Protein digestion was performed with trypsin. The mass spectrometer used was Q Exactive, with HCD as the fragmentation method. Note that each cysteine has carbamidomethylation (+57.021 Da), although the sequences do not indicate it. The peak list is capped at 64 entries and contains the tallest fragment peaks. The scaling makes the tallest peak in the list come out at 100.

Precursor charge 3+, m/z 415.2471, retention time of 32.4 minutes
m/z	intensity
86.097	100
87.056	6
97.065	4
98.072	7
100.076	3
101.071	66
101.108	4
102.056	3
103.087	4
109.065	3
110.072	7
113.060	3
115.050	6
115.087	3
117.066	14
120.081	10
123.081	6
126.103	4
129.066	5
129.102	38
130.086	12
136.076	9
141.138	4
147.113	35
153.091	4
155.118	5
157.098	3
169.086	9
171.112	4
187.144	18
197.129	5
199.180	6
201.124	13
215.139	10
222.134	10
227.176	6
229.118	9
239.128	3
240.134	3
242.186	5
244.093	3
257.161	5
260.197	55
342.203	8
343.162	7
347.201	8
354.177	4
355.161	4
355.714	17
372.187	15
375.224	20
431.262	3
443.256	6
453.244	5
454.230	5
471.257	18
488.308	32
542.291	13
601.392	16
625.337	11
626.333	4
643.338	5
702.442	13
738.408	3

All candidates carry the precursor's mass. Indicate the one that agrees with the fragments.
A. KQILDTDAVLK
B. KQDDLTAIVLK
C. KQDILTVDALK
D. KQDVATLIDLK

The answer is D, KQDVATLIDLK.

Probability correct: 0.99
Labelled peaks: 86.097 imm L/I, 101.071 imm Q, 260.197 y2, 129.102 y1-H2O, 147.113 y1, 488.308 y4, 375.224 y3, 187.144 int. TL-CO, 471.257 b4, 601.392 y5, 372.187 b3, 542.291 b5, 702.442 y6, 201.124 int. ID-CO, 130.086 y1-NH3, 625.337 b6-H2O, 215.139 int. TL, 120.081 b2-H2O²⁺, 229.118 int. ID, 342.203 int. LID, 343.162 int. QDV, 227.176 int. LI, 199.180 int. LI-CO, 242.186 y2-H2O, 453.244 b4-H2O, 257.161 b2, 197.129 int. TL-H2O, 454.230 b4-NH3, 643.338 b6, 355.161 b3-NH3, 354.177 b3-H2O, 171.112 int. VA, 101.108 a1, 240.134 b2-NH3, 244.093 int. QD, 738.408 b7-H2O